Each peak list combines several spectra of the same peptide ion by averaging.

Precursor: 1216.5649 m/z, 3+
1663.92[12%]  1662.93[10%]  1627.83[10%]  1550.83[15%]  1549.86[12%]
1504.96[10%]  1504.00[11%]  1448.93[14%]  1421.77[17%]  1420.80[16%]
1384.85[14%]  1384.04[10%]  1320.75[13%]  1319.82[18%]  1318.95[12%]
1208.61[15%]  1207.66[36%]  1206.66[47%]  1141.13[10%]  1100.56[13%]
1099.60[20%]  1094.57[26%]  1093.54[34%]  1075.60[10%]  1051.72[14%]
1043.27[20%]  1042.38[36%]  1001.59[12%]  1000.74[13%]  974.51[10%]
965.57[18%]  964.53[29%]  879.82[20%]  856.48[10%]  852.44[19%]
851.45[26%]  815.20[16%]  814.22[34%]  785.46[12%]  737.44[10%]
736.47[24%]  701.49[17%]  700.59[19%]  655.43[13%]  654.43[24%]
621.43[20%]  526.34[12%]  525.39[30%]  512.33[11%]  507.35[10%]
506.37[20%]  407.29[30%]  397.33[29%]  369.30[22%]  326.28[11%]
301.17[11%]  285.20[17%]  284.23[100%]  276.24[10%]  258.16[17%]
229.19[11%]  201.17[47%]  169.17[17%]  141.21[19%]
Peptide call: DIPADLQEMAQDYHVQMLETIIELDDDVMEK - 99%
Molecular formula: C156H247N37O57S3; Calculated monoisotopic mass: 3646.6729 Da; Cleavages seen: 18 of 30; Stretches of unproven order: D1-I2, L6-E8, M9-H14, V15-M17, E30-K31
Identified fragments: 201.17 = a2, 1206.66 = y10, 1207.66 = y10 M+1, 1093.54 = y9, 814.22 = b14 2+, 407.29 = y3, 397.33 = b4, 964.53 = y8, 1094.57 = y9 M+1, 851.45 = y7, 736.47 = y6 or b7-NH3, 506.37 = y4, 621.43 = y5, 1319.82 = y11, 965.57 = y8 M+1, 1421.77 = y12 M+1, 258.16 = y2-H2O, 1420.80 = y12, 1320.75 = y11 M+1, 1549.86 = y13, 1663.92 = y14 M+1, 326.28 = b3, 229.19 = b2, 512.33 = b5, 276.24 = y2, 1384.04 = y23 2+, 1662.93 = y14, 1627.83 = b14, 1075.60 = y9-H2O

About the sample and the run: Sample source (organism): Zea mays. These are HCD spectra. Expect fragment mass errors of up to 0.5 m/z.